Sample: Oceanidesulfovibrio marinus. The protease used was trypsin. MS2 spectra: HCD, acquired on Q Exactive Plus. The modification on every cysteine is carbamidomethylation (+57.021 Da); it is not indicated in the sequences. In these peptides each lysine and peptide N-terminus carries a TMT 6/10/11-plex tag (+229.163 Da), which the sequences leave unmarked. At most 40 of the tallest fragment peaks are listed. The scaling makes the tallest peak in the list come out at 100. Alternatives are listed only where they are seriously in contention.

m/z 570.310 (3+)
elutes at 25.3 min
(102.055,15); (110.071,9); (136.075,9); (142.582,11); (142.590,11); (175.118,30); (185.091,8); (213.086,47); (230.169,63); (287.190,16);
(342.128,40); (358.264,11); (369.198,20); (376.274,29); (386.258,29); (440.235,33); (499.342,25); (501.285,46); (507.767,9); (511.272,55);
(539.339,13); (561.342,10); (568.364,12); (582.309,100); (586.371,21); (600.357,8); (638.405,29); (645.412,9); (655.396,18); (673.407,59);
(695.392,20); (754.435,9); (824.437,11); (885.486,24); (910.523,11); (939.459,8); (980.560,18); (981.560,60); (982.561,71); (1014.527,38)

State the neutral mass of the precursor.
Using (m/z − 1.00728) × 3, the mass is 1707.908 Da.

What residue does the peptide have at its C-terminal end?
Arginine, i.e. R.

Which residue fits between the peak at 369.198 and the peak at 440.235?
They sit 71.037 apart, and that matches alanine (A) (residue mass 71.037).

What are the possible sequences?
GVISSPDEIAAAGHR
Match probability: 99%

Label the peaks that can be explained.
immonium E = 102.055 | immonium H = 110.071 | y(1) = 175.118 | SP internal = 185.091 | PD internal = 213.086 | tag ion = 230.169 | b(1) = 287.190 | PDE internal = 342.128 | a(2) = 358.264 | y(3) = 369.198 | b(2) = 386.258 | y(4) = 440.235 | b(3) = 499.342 | y(5) = 511.272 | b(4)-18 = 568.364 | y(6) = 582.309 | b(4) = 586.371 | a(5) = 645.412 | b(5)-18 = 655.396 | b(5) = 673.407 | y(7) = 695.392 | y(8) = 824.437 | b(7) = 885.486 | y(9) = 939.459 | b(8) = 1014.527